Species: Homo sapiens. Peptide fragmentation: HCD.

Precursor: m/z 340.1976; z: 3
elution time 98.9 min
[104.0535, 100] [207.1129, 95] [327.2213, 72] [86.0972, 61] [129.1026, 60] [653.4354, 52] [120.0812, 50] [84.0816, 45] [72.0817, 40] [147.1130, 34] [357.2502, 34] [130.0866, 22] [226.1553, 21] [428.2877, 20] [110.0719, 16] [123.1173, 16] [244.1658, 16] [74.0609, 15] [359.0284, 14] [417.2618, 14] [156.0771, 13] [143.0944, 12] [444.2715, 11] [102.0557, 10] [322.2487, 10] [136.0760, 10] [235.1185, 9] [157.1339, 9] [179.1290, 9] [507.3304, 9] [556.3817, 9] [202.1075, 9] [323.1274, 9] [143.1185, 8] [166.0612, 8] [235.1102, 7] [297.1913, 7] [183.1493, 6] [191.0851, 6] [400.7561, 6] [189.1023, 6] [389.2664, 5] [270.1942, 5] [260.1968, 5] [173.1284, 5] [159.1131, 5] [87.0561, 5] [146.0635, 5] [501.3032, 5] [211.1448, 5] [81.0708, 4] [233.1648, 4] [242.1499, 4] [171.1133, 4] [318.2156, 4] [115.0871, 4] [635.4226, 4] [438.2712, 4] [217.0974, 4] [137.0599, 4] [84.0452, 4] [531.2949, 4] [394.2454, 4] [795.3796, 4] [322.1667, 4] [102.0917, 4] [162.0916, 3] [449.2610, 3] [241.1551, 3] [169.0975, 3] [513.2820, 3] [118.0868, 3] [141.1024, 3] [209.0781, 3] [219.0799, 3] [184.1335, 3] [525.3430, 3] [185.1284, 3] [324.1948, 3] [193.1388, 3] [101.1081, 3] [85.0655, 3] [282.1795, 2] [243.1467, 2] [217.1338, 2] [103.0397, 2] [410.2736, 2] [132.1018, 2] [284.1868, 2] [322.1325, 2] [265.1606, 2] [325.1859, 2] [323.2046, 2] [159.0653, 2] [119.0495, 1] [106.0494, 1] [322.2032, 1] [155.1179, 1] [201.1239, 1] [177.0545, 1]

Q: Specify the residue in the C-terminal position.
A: Lysine, written K.

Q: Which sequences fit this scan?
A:
1) MSFPKAPLK: 99%

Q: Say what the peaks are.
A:
  74.0609 y1^2
  84.0816 imm K-NH3
  86.0972 imm L/I
  101.1081 imm K
  104.0535 imm M
  120.0812 imm F
  129.1026 y1-H2O
  130.0866 y1-NH3
  141.1024 int AP-CO
  147.1130 y1
  169.0975 int AP
  179.1290 y3^2
  183.1493 int PL-CO
  191.0851 a2
  207.1129 int SF-CO
  211.1448 int PL
  217.0974 int SF-H2O
  219.0799 b2
  226.1553 int PK
  235.1102 int SF
  260.1968 y2
  282.1795 int APL
  297.1913 int PKA
  327.2213 y6^2
  357.2502 y3
  394.2454 int PKAP
  400.7561 y7^2
  410.2736 y4-H2O
  428.2877 y4
  444.2715 y8^2
  507.3304 int PKAPL
  556.3817 y5
  653.4354 y6

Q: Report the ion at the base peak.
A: You are looking at imm M at m/z 104.0535, which corresponds to the immonium ion of methionine.

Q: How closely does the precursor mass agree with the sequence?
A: Error in ppm: +2.8 (calculated m/z 340.1967).

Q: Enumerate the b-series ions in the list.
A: b2.